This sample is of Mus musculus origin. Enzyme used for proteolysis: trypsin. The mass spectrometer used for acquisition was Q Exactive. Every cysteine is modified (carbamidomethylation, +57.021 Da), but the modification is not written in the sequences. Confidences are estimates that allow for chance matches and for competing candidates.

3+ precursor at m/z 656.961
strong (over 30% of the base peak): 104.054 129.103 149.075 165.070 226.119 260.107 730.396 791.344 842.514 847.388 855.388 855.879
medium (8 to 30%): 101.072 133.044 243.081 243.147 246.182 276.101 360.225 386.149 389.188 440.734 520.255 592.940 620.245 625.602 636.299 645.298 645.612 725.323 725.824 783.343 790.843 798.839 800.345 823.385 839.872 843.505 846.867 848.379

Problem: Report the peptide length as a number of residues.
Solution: 15 residues.

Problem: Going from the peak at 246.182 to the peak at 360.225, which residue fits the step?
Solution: A gap of 114.043 fits asparagine (N), residue mass 114.043.

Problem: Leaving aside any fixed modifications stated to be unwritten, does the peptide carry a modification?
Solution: Yes. On the peptide: oxidation on M4.

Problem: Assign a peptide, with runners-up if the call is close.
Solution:
- MQIM[Oxidation]CCRNEPLCNKV (fairly confident, 90%)
- M[Oxidation]QIMCCRNEPLCNKV (doubtful, 5%)
Localization is not certain.

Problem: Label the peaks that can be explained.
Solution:
* 101.072 = immonium Q
* 104.054 = immonium M
* 133.044 = immonium C(cam)
* 243.081 = b2-17
* 243.147 = NK internal
* 246.182 = y2
* 260.107 = b2
* 360.225 = y3
* 389.188 = QIM[Oxidation] internal
* 520.255 = y4
* 620.245 = b9^2
* 636.299 = y10-18^2
* 725.323 = b11^2
* 725.824 = b11^2 iso1
* 730.396 = y6
* 798.839 = y12^2
* 823.385 = y13-64^2
* 846.867 = y13-17^2
* 855.388 = y13^2